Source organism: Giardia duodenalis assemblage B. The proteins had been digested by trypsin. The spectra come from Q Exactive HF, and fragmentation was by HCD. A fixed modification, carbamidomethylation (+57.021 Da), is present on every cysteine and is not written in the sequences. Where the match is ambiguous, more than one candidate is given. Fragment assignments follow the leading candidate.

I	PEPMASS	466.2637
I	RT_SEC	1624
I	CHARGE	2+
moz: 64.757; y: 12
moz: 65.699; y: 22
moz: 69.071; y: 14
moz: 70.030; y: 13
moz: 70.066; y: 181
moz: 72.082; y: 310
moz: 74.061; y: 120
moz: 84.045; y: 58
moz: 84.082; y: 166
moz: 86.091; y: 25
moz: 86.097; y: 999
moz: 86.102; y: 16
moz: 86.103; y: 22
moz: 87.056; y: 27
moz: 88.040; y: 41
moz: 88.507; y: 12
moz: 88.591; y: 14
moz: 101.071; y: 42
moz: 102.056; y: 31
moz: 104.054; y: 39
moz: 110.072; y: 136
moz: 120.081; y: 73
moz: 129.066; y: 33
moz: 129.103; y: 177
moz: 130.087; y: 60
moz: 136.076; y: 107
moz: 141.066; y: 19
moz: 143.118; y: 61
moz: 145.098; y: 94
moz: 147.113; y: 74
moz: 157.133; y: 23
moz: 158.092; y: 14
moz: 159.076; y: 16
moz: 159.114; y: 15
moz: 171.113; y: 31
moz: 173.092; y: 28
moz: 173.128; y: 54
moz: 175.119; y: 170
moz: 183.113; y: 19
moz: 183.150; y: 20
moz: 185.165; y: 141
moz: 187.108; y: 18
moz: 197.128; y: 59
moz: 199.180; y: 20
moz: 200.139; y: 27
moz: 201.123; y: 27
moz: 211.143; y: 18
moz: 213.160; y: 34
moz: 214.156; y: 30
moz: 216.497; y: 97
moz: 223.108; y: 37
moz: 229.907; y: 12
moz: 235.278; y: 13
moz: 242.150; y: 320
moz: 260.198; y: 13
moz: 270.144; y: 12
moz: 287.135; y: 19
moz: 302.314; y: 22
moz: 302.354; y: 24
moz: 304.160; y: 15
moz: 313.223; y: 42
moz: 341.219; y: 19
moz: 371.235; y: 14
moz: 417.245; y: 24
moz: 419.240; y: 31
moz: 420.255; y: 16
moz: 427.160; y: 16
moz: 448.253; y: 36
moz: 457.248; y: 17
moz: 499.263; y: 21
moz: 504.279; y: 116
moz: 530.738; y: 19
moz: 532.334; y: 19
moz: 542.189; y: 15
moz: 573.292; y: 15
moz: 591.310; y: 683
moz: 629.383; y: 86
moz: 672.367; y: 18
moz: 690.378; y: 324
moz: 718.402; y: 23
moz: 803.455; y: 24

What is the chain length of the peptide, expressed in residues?
Number of residues: 9.

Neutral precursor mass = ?
Result 930.513 Da; calc: (m/z − 1.00728) × 2.

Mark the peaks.
y1: 175.119
y2: 304.160
y3: 417.245
y4: 504.279
y5: 591.310
y6: 690.378
y7: 803.455
b2: 129.066
b3: 242.150
b4: 341.219
y1-NH3: 158.092
y2-NH3: 287.135
y6-H2O: 672.367
a2: 101.071
a3: 214.156
a4: 313.223
int. GL-CO: 143.118
int. VS-CO: 159.114
int. GL: 171.113
int. SL-CO: 173.128
int. SL-H2O: 183.113
int. LV-CO: 185.165
int. VS: 187.108
int. SL: 201.123
int. LV: 213.160
Imm-V: 72.082
Imm-E-H2O: 84.045
Imm-L/I: 86.097
Imm-E: 102.056

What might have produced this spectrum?
AGLVSSLER
Posterior probability: 99%

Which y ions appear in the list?
y1, y2, y3, y4, y5, y6 and y7.

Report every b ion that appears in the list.
b2, b3 and b4.

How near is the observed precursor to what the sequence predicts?
Referenced to the computed m/z of 466.2640, the error is -0.6 ppm.

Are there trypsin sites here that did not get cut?
The peptide contains none.